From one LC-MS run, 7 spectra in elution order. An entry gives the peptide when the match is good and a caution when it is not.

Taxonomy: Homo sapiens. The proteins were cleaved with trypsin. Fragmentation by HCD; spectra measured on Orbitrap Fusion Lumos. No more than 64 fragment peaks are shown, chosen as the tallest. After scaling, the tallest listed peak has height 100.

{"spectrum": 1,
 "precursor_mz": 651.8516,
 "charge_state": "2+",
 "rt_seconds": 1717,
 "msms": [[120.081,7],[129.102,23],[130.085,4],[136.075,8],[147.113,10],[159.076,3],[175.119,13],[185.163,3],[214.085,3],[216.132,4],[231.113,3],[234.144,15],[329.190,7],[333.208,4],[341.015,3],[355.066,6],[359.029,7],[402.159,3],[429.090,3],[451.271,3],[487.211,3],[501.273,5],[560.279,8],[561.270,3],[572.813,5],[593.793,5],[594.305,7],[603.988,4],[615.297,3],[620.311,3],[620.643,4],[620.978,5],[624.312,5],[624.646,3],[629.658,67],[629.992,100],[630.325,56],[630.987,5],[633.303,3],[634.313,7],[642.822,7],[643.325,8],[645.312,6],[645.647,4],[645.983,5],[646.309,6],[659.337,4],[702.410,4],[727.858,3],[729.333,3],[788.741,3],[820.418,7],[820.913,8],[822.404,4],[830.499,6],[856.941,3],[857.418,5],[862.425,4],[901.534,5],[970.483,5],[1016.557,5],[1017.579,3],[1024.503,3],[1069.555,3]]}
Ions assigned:
y_1 +K: 147.113
y_2 +S: 234.144
y_3 +V: 333.208
y_7: 702.410
y_8 +K: 830.499
y_9 +A: 901.534
y_9²⁺: 451.271
y_10 +D: 1016.557
y_11²⁺ +Q: 572.813
b_2 +SA: 159.076
b_4 +QD: 402.159
b_7 +AKQ: 729.333
b_9 +AG: 857.418
b_10 +L: 970.483
b_11 +V: 1069.555
y_1-H2O: 129.102
y_1-NH3: 130.085
y_2-H2O: 216.132
prec-NH3²⁺: 643.325
Call: SAQDAKQAGLVSK (confidence 90%)
Chemical formula: C54H95N17O20; Backbone bonds with an ion: 10 of 12; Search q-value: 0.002; Taxon: Homo sapiens; Cleavage: one end was not made by the enzyme; Order taken from the database: S1-A2, A8-G9

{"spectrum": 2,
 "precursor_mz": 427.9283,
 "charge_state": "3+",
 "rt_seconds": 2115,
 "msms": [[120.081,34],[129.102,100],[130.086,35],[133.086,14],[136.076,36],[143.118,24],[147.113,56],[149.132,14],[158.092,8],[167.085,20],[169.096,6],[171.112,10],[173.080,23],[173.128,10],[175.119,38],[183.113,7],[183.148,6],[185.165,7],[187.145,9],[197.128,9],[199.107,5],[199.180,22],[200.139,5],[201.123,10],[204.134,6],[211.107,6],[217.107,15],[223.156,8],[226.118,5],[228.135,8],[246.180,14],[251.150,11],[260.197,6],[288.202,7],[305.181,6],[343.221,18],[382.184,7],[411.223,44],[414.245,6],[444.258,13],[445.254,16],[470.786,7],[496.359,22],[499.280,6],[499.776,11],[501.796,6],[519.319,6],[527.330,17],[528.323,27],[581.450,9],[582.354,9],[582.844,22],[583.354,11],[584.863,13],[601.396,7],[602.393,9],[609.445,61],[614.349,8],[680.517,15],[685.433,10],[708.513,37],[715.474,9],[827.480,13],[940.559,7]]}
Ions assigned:
y_1 +K: 147.113
y_2 +G: 204.134
y_8: 827.480
y_8²⁺: 414.245
y_9 +I: 940.559
y_9²⁺: 470.786
y_10²⁺ +I: 527.330
b_2 +LN: 228.135
y_1-H2O: 129.102
y_1-NH3: 130.086
b_2-NH3: 211.107
a_2: 200.139
Call: LNIIHVTGTKGK isolated at M+1 (confidence 55%); something else (confidence 45%)

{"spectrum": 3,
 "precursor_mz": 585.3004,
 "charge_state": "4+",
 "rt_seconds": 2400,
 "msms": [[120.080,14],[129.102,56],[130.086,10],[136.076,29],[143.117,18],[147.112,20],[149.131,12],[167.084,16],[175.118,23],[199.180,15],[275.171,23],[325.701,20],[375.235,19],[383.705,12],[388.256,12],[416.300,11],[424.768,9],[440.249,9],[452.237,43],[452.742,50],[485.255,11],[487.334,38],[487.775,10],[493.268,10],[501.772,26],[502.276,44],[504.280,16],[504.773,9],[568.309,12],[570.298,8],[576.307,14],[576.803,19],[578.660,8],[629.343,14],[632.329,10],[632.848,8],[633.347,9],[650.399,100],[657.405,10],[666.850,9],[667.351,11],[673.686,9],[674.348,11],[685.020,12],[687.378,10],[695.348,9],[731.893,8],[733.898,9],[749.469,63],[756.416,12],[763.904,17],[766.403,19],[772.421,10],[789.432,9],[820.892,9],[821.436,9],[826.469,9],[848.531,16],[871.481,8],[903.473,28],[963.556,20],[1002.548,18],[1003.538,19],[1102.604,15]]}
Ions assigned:
y_1 +K: 147.112
y_2 +Q: 275.171
y_3 +L: 388.256
y_5 +VY: 650.399
y_5²⁺: 325.701
y_6 +V: 749.469
y_6²⁺: 375.235
y_7 +V: 848.531
y_7²⁺: 424.768
y_1-H2O: 129.102
y_1-NH3: 130.086
immonium Y: 136.076
Call: DVN(+0.98)C(+57.02)SVM(+15.99)GPQEKKVVVYLQK (confidence 30%); DVNC(+57.02)SVM(+15.99)GPQEKKVVVYLQK isolated at M+1 (confidence 30%); DVNC(+57.02)SVM(+15.99)GPQ(+0.98)EKKVVVYLQK (confidence 5%); something else (confidence 35%)

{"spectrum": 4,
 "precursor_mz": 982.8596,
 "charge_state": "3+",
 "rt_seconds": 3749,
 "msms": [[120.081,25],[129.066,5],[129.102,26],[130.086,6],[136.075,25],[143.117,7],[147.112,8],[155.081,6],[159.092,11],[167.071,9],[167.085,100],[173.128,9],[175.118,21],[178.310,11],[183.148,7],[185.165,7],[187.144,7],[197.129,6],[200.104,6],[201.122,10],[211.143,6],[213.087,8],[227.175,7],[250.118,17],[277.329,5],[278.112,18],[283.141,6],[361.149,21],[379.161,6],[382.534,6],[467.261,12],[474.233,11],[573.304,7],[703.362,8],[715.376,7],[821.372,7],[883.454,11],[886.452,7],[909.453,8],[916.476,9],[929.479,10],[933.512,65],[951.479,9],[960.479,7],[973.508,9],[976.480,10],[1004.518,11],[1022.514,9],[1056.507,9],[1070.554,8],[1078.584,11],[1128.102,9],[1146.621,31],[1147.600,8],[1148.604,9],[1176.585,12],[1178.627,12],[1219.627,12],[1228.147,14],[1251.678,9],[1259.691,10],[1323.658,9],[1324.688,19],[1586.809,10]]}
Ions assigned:
y_1 +R: 175.118
y_8: 933.512
y_8²⁺: 467.261
y_11 +GGV: 1146.621
y_12 +L: 1259.691
y_20²⁺: 1078.584
y_21²⁺ +V: 1128.102
y_22²⁺ +T: 1178.627
y_23²⁺ +V: 1228.147
b_2 +NY: 278.112
b_3 +T: 379.161
b_17²⁺: 929.479
y_8-NH3: 916.476
y_23-NH3²⁺: 1219.627
b_3-H2O: 361.149
b_4-H2O: 474.233
b_5-H2O: 573.304
a_2: 250.118
internal PG: 155.081
internal VT-CO: 173.128
internal VP: 197.129
internal QA: 200.104
internal VT: 201.122
immonium F: 120.081
immonium Y: 136.075
Call: NYTLVTVFGN(+0.98)LHQAQLGGVPGTYQLVR (confidence 40%); NYTLVTVFGNLHQ(+0.98)AQLGGVPGTYQLVR (confidence 25%); NYTLVTVFGNLHQAQ(+0.98)LGGVPGTYQLVR (confidence 20%); something else (confidence 15%)
Taxon: Homo sapiens

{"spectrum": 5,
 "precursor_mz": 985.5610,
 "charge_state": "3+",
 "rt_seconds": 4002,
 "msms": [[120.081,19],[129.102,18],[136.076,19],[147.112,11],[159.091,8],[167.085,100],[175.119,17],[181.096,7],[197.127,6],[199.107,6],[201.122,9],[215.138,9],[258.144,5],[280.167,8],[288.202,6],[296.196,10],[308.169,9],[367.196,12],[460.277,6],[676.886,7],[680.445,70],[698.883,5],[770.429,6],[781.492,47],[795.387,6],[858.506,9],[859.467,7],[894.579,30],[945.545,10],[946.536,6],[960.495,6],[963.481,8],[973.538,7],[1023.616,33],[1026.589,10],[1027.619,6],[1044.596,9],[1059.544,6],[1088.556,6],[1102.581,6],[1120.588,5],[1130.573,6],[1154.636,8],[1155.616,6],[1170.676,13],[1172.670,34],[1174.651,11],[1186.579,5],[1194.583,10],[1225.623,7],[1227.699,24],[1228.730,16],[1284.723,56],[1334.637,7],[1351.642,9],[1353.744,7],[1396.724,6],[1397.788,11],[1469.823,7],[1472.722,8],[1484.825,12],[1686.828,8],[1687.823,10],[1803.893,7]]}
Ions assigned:
y_1 +R: 175.119
y_2 +L: 288.202
y_6: 680.445
y_7 +T: 781.492
y_8 +I: 894.579
y_9 +E: 1023.616
y_10 +F: 1170.676
y_11 +G: 1227.699
y_12 +G: 1284.723
y_13 +L: 1397.788
y_14 +S: 1484.825
b_2 +VT: 201.122
b_8: 858.506
b_9 +S: 945.545
b_10 +V: 1044.596
b_11 +Q: 1172.670
b_14 +PTV: 1469.823
y_18-H2O²⁺: 946.536
b_3-H2O: 296.196
b_10-H2O: 1026.589
b_11-H2O: 1154.636
b_11-NH3: 1155.616
b_13-NH3: 1353.744
b_13-H2O²⁺: 676.886
b_15-NH3²⁺: 770.429
internal PT-H2O: 181.096
internal PV: 197.127
internal PT: 199.107
internal TL: 215.138
internal SLG: 258.144
immonium F: 120.081
Call: VTLATLKMSVQPTVSLGGFEITPPVVLR isolated at M+1 (confidence 99%)
Chemical formula: C135H229N33O38S; Backbone bonds with an ion: 16 of 27; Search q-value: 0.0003; Taxon: Homo sapiens; Order taken from the database: V1-T2, L3-M8, P12-V14, P23-V26

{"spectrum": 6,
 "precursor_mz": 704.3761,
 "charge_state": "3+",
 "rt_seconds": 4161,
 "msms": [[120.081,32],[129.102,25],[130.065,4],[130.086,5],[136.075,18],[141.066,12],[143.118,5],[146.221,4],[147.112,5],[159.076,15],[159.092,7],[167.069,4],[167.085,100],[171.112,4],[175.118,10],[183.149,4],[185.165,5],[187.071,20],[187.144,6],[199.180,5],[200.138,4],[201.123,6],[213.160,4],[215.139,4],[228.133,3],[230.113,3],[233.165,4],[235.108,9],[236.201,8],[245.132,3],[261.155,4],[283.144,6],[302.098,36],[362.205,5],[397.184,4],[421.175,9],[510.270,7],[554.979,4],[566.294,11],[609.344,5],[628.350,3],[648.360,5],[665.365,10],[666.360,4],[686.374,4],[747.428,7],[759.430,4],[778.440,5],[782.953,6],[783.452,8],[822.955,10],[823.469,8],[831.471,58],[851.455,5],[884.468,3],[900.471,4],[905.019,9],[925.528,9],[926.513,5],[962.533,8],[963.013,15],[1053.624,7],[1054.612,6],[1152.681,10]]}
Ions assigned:
y_1 +K: 147.112
y_2 +N: 261.155
y_3 +T: 362.205
y_5 +GF: 566.294
y_6 +V: 665.365
y_7 +L: 778.440
y_8 +F: 925.528
y_9 +K: 1053.624
y_10 +V: 1152.681
y_13²⁺ +NNI: 747.428
y_14²⁺ +A: 782.953
y_15²⁺ +P: 831.471
y_16²⁺ +F: 905.019
y_17²⁺ +D: 962.533
b_2 +GE: 187.071
b_3 +D: 302.098
y_1-H2O: 129.102
y_1-NH3: 130.086
y_15-NH3²⁺: 822.955
a_2: 159.076
internal IV-CO: 185.165
internal NI-CO: 200.138
internal IV: 213.160
internal NI: 228.133
internal PANN: 397.184
internal PANNI: 510.270
immonium F: 120.081
y_14²⁺+i: 783.452
Call: GEDFPANNIVKFLVGFTNK isolated at M+1 (confidence 90%)
Chemical formula: C98H148N24O28; Backbone bonds with an ion: 14 of 18; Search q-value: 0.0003; Taxon: Homo sapiens; Order taken from the database: G1-E2, N7-I9, G15-F16

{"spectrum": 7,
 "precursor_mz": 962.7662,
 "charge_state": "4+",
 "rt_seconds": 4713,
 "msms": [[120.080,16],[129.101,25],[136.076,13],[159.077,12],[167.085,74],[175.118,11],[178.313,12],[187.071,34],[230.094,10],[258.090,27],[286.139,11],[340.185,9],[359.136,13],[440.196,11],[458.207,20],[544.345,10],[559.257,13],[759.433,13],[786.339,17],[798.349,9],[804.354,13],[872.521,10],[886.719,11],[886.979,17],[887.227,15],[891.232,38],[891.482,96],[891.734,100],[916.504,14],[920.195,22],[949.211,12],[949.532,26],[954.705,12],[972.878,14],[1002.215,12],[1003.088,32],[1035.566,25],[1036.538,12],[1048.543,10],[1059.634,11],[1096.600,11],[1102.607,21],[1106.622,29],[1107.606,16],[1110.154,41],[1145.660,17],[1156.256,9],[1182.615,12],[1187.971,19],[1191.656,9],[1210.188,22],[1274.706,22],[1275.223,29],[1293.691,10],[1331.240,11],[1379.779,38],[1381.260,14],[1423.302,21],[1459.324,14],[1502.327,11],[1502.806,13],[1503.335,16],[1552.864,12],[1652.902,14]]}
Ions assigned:
y_5: 544.345
y_7 +SQ: 759.433
y_8 +L: 872.521
y_10 +SF: 1106.622
y_18²⁺: 1003.088
y_19²⁺ +L: 1059.634
y_20²⁺ +T: 1110.154
y_21²⁺ +A: 1145.660
y_22²⁺ +E: 1210.188
y_23²⁺ +E: 1274.706
y_24²⁺ +L: 1331.240
y_25²⁺ +P: 1379.779
y_25³⁺: 920.195
y_26²⁺ +S: 1423.302
y_26³⁺: 949.211
y_27³⁺ +A: 972.878
y_28²⁺ +S: 1502.327
y_29²⁺ +T: 1552.864
y_29³⁺: 1035.566
y_31²⁺ +TV: 1652.902
y_33³⁺ +PC(+57.02): 1187.971
y_33⁴⁺: 891.232
b_2 +GE: 187.071
b_3 +V: 286.139
y_1-H2O: 129.101
a_2: 159.077
internal PLE: 340.185
internal PC(+57.02)T: 359.136
internal VPC(+57.02)T: 458.207
immonium F: 120.080
y_33⁴⁺+i: 891.482
y_33⁴⁺+2i: 891.734
Call: GEVPC(+57.02)TVTSASPLEEATLSELKTVLKSFLSQGQVLK isolated at M+1 (confidence 99%)
Chemical formula: C169H284N42O57S; Backbone bonds with an ion: 19 of 35; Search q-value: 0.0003; Taxon: Homo sapiens; Order taken from the database: G1-E2, P4-C5, T6-V7, S19-K26, S27-F28, S30-Q31, G32-K36